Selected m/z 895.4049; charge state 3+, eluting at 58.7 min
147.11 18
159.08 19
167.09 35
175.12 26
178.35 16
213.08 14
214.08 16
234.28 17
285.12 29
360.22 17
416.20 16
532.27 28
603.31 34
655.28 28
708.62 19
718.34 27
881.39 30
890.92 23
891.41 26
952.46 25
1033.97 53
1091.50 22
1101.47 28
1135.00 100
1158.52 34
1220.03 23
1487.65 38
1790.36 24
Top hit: ASSGLSDGSAAH(+57.02)VDLTGGYYDAGDNVK (0.65); something unlisted (0.35)
Neutral mass: 2683.193 Da
Peak assignments: 147.11 is y1+; 159.08 is b2+; 285.12 is b4-H2O+; 360.22 is y3+; 532.27 is y5+; 603.31 is y6+; 718.34 is y7+; 881.39 is y8+; 890.92 is y16++; 1033.97 is y20++; 1091.50 is y21++; 1101.47 is y10+; 1135.00 is y22++; 1158.52 is y11+; 1220.03 is b25++; 1487.65 is y14+

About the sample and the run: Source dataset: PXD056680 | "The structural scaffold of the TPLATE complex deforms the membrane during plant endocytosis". The sample is from Arabidopsis thaliana. Digest: trypsin.